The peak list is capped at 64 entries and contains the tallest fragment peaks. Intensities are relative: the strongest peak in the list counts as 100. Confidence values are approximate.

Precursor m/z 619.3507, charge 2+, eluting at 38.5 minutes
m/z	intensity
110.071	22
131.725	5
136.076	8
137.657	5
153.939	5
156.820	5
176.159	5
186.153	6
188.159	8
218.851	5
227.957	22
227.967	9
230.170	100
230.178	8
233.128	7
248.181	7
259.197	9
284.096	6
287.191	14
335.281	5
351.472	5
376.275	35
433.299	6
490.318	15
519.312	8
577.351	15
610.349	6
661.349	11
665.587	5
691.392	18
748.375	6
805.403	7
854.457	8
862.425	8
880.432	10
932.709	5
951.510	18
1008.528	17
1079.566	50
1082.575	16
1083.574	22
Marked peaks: 376.275 (y1), 433.299 (y2), 490.318 (y3), 577.351 (y4), 691.392 (y5), 854.457 (y6), 951.510 (y7), 287.191 (b1), 661.349 (b4), 748.375 (b5), 805.403 (b6), 862.425 (b7), 259.197 (a1), 519.312 (a3), 610.349 (prec-18(2+)), 136.076 (immonium Y), 230.170 (intact tag)
Peptide call: [+229.1629]-GPYNSGGK[+229.1629]
Match confidence: confident
Modified residues: a TMT 6/10/11-plex tag on the N-terminus and a TMT 6/10/11-plex tag on K8; Elemental formula: C49[13C]8H90N12[15N]2O16; Calculated monoisotopic mass: 1236.6868 Da; Bonds covered: 7 of 7; Neutral mass: 1236.687 Da; Order not fixed by the main ion series: none

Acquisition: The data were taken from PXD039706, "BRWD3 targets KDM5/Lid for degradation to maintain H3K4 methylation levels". Origin (species): Drosophila melanogaster. Enzyme used for proteolysis: trypsin. Instrument and fragmentation method: Orbitrap Fusion, HCD.